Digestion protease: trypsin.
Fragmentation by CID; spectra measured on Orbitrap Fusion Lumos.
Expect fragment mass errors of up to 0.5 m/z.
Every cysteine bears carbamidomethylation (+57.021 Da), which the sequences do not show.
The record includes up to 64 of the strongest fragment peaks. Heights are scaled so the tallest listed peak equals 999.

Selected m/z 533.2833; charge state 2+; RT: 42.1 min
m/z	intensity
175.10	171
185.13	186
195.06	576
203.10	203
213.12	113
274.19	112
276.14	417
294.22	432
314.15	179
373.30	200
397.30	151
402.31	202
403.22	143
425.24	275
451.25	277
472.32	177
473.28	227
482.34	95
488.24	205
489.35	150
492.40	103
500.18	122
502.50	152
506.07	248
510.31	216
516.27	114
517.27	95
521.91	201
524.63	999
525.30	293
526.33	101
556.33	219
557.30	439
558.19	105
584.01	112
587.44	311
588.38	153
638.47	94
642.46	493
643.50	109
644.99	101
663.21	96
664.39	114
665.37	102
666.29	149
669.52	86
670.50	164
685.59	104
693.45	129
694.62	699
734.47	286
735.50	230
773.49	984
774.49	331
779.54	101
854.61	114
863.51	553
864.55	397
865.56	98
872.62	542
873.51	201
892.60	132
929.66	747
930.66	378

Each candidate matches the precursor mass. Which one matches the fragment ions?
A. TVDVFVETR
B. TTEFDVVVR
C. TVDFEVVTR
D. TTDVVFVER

B, TTEFDVVVR.

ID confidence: 0.99
Labelled peaks: 274.19 -> y2+, 373.30 -> y3+, 472.32 -> y4+, 587.44 -> y5+, 294.22 -> y5++, 734.47 -> y6+, 863.51 -> y7+, 203.10 -> b2+, 693.45 -> b6+, 185.13 -> b2-H2O+, 314.15 -> b3-H2O+, 175.10 -> y1+ or a2+, 524.63 -> parent-H2O++, 588.38 -> y5+ M+1, 864.55 -> y7+ M+1